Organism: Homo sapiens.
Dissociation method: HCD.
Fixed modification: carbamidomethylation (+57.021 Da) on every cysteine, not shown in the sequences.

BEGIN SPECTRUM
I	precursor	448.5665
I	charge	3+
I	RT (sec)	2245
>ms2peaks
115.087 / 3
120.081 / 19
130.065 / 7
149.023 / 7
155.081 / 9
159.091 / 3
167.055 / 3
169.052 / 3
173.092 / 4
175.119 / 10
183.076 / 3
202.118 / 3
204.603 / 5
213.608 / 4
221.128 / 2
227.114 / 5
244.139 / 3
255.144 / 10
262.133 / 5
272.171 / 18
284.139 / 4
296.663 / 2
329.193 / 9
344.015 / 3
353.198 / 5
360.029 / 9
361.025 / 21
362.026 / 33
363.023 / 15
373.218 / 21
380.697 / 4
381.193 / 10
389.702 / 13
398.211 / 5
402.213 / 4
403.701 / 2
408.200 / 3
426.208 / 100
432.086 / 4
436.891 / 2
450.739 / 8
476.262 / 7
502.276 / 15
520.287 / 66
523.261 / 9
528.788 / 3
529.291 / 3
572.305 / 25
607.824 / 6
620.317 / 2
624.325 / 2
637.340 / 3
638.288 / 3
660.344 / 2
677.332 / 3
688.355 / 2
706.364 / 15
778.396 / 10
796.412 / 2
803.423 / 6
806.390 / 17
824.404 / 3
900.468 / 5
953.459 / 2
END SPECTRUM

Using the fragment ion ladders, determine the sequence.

Precursor m/z = 448.5665, charge = 3+, neutral mass = 1342.678 Da.

The y series goes from the C-terminus, and its starting value is water plus a proton (19.018):
y1 175.119: +156.101 = R
y2 272.171: +97.052 = P
y3 373.218: +101.047 = T
y4 520.287: +147.069 = F
y5 706.364: +186.077 = W
y6 803.423: +97.059 = P
y7 900.468: +97.045 = P
Mass difference, last y ion to MH+: 443.22 = an unread stretch

Result: <443.22>PPWFTPR, incomplete where a mass is shown.

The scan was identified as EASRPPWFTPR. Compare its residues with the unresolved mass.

443.22: EASR, 443.213 by calculation
Its calculated mass is 1342.678 Da, and the precursor gives 1342.678.

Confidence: almost certain, 99%
Fragment ions:
426.208 → b4-H2O
520.287 → y4
572.305 → y9(2+)
373.218 → y3
120.081 → imm. F
272.171 → y2
806.390 → b7-H2O
706.364 → y5
502.276 → y4-H2O
175.119 → y1
255.144 → y2-NH3
381.193 → internal PPW
523.261 → b5-H2O
450.739 → y7(2+)
803.423 → y6
607.824 → y10(2+)
900.468 → y7
262.133 → b5-H2O(2+)
284.139 → internal PW
213.608 → b4-H2O(2+)
173.092 → a2
402.213 → y6(2+)
529.291 → y8(2+)+i
244.139 → internal SR
528.788 → y8(2+)
183.076 → b2-H2O
824.404 → b7
159.091 → imm. W
403.701 → b7-H2O(2+)
688.355 → y5-H2O
953.459 → b8-H2O
796.412 → a7
620.317 → b6-H2O